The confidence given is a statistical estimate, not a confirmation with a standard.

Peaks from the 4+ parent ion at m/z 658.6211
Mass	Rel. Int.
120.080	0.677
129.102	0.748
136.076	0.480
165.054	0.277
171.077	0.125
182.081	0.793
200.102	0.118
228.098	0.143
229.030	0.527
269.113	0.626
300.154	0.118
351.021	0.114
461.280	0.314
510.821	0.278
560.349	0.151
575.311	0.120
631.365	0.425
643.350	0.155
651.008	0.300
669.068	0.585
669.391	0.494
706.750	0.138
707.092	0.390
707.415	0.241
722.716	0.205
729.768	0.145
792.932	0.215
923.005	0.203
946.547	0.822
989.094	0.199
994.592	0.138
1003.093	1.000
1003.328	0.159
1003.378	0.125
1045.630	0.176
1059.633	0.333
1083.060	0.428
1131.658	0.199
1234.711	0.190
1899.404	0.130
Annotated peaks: 182.081 -> y1+ +Y | 269.113 -> y2+ +S | 461.280 -> b8++ | 510.821 -> b9++ +V | 560.349 -> b10++ +V | 1234.711 -> b11+ +D | 946.547 -> b17++ | 631.365 -> b17+++ | 1003.093 -> b18++ +L | 669.068 -> b18+++ | 1059.633 -> b19++ +L | 706.750 -> b19+++ | 1131.658 -> b21++ +SG | 994.592 -> b18-NH3++ | 120.080 -> immonium F | 136.076 -> immonium Y
Peptide call: KPNIRNVVVVDGVRTPFLLSGTSY [90%]
Modified residues: none; Chemical formula: C119H195N33O34; Theoretical neutral mass: 2630.4544 Da; Precursor error: +0.3 ppm; Matched intensity: 55%; Bonds covered: 10 of 23; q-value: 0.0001; Protein match: Trifunctional enzyme subunit beta, mitochondrial (HADHB, P55084); Protein's organism: Homo sapiens; Stretches of unproven order: K1-V8, G12-F17, S20-G21

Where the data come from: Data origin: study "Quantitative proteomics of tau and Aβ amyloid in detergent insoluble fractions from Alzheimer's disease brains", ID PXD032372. Sample organism: Homo sapiens. Conditions of this sample: material: frontal cortex; clinical group: Alzheimer's disease. Cleavage enzyme: Lys-N. Measured on Orbitrap Eclipse (HCD).